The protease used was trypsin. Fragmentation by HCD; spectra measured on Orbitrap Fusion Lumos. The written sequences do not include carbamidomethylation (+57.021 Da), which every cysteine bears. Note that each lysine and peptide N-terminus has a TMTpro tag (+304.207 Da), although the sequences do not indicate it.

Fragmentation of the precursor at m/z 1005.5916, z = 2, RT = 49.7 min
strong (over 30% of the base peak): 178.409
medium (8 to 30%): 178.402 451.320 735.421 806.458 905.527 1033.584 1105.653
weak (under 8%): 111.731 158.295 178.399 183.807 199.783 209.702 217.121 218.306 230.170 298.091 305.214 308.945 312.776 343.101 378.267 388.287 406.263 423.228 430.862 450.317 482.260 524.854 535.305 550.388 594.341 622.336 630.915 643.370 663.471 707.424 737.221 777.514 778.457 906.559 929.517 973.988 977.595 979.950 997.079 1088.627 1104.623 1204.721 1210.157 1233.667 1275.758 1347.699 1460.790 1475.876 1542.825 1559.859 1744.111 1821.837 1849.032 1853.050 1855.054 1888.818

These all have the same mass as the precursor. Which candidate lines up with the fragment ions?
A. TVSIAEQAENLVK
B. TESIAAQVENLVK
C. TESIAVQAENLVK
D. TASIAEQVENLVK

C, TESIAVQAENLVK. Matched b and y fragment ions: 15 for A, 18 for B, 22 for C and 11 for D.

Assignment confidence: very strong, 99%
Identified fragments:
451.32 y1
806.46 b5
905.53 b6
735.42 b4
1105.65 y7
1033.58 b7
622.34 b3
550.39 y2
777.51 y4
535.31 b2
1275.76 y9
977.60 y6
1460.79 b11
1204.72 y8
1233.67 b9
997.08 precursor-NH3²⁺
1559.86 b12
707.42 a4
663.47 y3
1347.70 b10
406.26 b1
906.56 y5
594.34 a3
1104.62 b8
1088.63 y7-NH3
305.21 tag ion
1475.88 y11
1542.83 b12-NH3
778.46 a5
378.27 a1